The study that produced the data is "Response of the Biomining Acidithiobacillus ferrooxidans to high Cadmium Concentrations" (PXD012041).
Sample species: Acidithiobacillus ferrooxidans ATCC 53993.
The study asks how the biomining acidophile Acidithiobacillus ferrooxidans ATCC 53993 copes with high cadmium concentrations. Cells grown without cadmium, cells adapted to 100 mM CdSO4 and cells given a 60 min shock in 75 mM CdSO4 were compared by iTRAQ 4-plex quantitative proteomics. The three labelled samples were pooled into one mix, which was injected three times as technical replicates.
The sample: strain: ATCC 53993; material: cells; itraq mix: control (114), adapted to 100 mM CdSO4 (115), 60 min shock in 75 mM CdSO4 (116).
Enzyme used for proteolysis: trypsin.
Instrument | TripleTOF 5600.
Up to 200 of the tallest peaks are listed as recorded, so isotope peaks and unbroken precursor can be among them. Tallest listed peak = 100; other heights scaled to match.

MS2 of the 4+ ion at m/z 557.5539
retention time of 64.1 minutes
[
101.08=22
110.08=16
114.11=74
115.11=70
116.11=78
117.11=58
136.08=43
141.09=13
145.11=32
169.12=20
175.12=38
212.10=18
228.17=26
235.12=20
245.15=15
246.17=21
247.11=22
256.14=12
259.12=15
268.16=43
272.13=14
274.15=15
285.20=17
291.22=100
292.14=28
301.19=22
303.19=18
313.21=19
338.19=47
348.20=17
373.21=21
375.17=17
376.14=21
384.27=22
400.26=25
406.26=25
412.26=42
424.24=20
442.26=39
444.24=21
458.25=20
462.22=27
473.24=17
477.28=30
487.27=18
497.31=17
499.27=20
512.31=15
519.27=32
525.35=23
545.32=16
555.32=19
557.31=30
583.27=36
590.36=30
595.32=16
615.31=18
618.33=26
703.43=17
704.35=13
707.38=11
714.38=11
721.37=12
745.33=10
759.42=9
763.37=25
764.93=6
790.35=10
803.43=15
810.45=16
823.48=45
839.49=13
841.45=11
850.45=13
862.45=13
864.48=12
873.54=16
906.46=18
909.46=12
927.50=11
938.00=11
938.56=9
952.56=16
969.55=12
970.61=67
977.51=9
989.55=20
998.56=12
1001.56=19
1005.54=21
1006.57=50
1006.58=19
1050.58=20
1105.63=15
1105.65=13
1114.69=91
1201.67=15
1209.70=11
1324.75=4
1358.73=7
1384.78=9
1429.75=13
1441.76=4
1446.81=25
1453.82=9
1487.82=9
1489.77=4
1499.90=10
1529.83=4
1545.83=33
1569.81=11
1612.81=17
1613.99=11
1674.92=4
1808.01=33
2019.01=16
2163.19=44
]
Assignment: [iTRAQ4plex]-M[Oxidation]QYVVANRVPVK[iTRAQ4plex]AEYR [0.90]
Formula: C94[13C]6H163N27[15N]2O26S
Precursor mass error: -14.4 ppm
Explained intensity: 26%
Backbone bonds with an ion: 9 of 15
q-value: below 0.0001
Observed mass: 2226.186 Da
Order not fixed by the main ion series: A6-R8, P10-V11, K12-E14
Fragment annotation:
ion	m/z
reporter ion	114.11
reporter ion	115.11
reporter ion	116.11
reporter ion	117.11
Imm-Y	136.08
cleaved tag	145.11
y1	175.12
b1	292.14
y2	338.19
b3	583.27
b4-CH4SO	618.33
b5-H2O	763.37
y12-NH3²⁺	764.93
y5	810.45
y7-NH3	989.55
y7	1006.58
y8	1105.65
y10-NH3	1358.73
y11	1446.81
y14	1808.01